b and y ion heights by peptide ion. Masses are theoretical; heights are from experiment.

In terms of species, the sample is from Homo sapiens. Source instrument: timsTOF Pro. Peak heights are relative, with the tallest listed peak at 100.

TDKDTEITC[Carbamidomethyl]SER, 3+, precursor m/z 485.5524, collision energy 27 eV
383.182 34 y6 2+
391.194 42 y3
402.193 100 b7 2+
460.204 76 b4
551.224 85 y4
561.251 35 b5
576.248 8 b10 2+
652.272 36 y5
690.294 74 b6
765.356 13 y6
803.378 23 b7
995.446 7 y8

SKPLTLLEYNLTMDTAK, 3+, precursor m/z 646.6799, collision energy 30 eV
333.660 79 y6 2+
426.271 66 b4
447.223 85 y8 2+
527.319 43 b5
565.265 96 y5
640.403 85 b6
666.313 99 y6
753.487 100 b7
779.397 78 y7
882.529 13 b8
893.440 63 y8
1045.593 60 b9
1185.546 24 y10

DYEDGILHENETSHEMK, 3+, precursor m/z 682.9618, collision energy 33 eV
278.153 46 y2
279.098 100 b2
407.196 37 y3
408.140 16 b3
523.167 37 b4
544.255 67 y4
580.189 53 b5
593.754 44 b10 2+
621.264 62 y10 2+
631.287 24 y5
677.806 55 y11 2+
762.859 49 y13 2+
820.373 91 y14 2+
861.377 31 y7
884.894 57 y15 2+
885.366 47 b15 2+
950.886 19 b16 2+
975.420 31 y8
1072.458 53 b9
1104.463 16 y9
1241.521 46 y10